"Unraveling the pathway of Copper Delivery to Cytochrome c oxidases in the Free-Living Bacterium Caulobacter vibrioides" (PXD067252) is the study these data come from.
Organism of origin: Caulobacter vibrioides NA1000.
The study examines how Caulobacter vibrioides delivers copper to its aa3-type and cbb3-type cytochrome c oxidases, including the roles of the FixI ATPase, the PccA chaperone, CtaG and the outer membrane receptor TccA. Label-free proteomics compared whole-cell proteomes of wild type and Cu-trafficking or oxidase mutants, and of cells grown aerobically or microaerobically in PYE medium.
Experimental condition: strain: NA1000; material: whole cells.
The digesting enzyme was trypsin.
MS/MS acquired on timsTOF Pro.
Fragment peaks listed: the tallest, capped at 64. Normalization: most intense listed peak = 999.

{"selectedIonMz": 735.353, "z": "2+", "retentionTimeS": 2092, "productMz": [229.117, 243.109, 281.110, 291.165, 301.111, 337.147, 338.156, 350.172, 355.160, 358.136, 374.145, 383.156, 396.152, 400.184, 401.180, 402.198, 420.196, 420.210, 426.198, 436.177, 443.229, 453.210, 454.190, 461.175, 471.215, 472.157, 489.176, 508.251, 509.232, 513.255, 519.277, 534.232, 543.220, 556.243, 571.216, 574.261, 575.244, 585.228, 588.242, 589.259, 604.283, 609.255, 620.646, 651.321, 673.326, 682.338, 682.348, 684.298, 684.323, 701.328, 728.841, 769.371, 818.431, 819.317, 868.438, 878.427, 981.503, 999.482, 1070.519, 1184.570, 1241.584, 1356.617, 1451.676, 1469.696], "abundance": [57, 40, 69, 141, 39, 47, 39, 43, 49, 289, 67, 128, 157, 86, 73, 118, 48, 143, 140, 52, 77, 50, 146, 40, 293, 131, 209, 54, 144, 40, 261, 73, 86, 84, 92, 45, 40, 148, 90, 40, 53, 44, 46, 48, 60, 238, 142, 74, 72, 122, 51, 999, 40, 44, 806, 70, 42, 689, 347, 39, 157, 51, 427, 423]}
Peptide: IDGNAMVSYVESGK, probability 0.99
Chemical formula: C62H100N16O23S
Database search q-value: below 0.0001
Protein: N-acetyl-glucosamine/N-acetyl-chitin oligosaccharide outer membrane transporter nagA (nagA, A0A0H3C6W8)
Location: 531-544
Protein's organism: Caulobacter vibrioides
Order not fixed by the main ion series: S12-K14
Ion assignments: b2 (229.117); int. GNA (243.109); y3 (291.165); int. VSY (350.172); int. DGNA (358.136); b4-NH3 (383.156); b4 (400.184); y4-H2O (402.198); y4 (420.210); b5-H2O (453.210); b5-NH3 (454.190); b5 (471.215); y5 (519.277); b6-NH3 (585.228); y6 (682.338); b7-NH3 (684.298); b7 (701.328); y7 (769.371); y8 (868.438); y9 (999.482); y10 (1070.519); y11 (1184.570); y12 (1241.584); y13 (1356.617); precursor (1469.696)